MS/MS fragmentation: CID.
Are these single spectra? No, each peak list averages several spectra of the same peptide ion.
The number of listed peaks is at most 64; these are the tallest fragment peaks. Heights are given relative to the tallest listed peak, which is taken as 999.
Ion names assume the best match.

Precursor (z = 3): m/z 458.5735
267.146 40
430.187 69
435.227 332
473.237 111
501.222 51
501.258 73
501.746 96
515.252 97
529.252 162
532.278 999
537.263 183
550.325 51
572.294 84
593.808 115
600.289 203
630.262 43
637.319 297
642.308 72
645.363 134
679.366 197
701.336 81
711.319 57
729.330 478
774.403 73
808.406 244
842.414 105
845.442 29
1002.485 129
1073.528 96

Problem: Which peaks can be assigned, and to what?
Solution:
- y4, 532.278
- b7, 729.330
- y3, 435.227
- b6, 600.289
- b5, 529.252
- y5, 645.363
- b8, 842.414
- y4-NH3, 515.252
- a6, 572.294
- a7, 701.336
- a5, 501.258
- y6, 774.403
- b4, 430.187
- b7-H2O, 711.319
- y7, 845.442

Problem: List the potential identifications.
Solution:
* KDDAVAELPPYR	very strong

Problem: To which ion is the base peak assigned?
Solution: The peak at m/z 532.278 is y4: the last 4 residues (PPYR), charge 1+.

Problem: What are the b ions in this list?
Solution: b4, b5, b6, b7 and b8.

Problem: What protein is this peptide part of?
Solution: DIMBOA UDP-glucosyltransferase BX8 (Bx8, Q8W2B7), residues 169 to 180.